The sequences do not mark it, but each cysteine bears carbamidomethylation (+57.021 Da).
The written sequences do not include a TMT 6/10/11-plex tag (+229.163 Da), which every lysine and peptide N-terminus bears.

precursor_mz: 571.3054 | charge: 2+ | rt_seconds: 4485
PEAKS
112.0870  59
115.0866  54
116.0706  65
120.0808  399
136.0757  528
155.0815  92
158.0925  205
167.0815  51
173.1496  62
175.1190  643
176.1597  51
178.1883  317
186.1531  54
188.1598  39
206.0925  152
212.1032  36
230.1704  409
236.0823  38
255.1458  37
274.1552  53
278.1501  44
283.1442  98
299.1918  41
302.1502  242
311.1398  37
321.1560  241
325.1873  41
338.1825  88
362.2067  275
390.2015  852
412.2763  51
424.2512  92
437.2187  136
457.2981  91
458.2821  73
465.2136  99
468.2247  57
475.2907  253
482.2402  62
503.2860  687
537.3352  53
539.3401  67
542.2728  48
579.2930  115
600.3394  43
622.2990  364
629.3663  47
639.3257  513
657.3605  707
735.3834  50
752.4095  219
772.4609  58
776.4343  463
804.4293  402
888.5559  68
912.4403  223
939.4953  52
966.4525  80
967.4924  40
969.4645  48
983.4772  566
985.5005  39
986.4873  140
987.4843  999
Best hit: CLPGFYR (secure, 99%)
Modifications: only the fixed ones; Chemical formula: C50[13C]4H81N12[15N]O12S; Share of listed intensity explained: 67%; Bond coverage: 6 of 6; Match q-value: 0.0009
Fragment matches:
ion	m/z
R-NH3 immonium	112.0870
F immonium	120.0808
Y immonium	136.0757
PG internal	155.0815
y1-NH3	158.0925
y1	175.1190
intact tag	230.1704
FY-CO internal	283.1442
PGF internal	302.1502
FY internal	311.1398
y2-NH3	321.1560
y2	338.1825
a1	362.2067
b1	390.2015
PGFY internal	465.2136
y3-NH3	468.2247
a2	475.2907
b2	503.2860
y4	542.2728
b3	600.3394
y5-NH3	622.2990
a4	629.3663
y5	639.3257
b4	657.3605
y6-NH3	735.3834
y6	752.4095
a5	776.4343
b5	804.4293
a6	939.4953
b6	967.4924

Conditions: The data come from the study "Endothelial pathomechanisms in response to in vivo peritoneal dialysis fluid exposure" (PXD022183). Organism of origin: Homo sapiens. Cleaved with trypsin. Acquisition details: instrument Q Exactive, fragmentation HCD.